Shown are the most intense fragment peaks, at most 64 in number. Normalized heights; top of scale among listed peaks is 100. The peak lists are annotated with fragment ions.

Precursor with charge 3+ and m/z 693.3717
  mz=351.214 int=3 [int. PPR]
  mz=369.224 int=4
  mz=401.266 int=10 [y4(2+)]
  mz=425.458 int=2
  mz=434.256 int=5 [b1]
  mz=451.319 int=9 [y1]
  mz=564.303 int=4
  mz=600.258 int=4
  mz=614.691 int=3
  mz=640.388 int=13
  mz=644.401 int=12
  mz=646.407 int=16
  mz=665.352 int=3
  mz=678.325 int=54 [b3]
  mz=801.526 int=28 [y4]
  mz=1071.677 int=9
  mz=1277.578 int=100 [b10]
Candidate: [+304.2071]-EEDPATGTGDPPRK[+304.2071], 0.90
Molecular formula: C76[13C]14H146N20[15N]4O31
Error: -0.2 ppm
Backbone bonds with an ion: 4 of 13
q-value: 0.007
Protein match: Ubiquitin carboxyl-terminal hydrolase 5 (USP5, P45974)
Residues: 81-94
Neutral mass: 2077.093 Da

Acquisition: Sample from Homo sapiens. Recorded for this sample: run type: fraction series; extract: whole proteome (no phospho-enrichment); tmt channels: vehicle (DMSO) or ALK inhibitor (AL1), monoculture or coculture with fibroblasts, 4 replicates each; fraction: 04. The peptides result from digestion with trypsin. MS used: Q Exactive.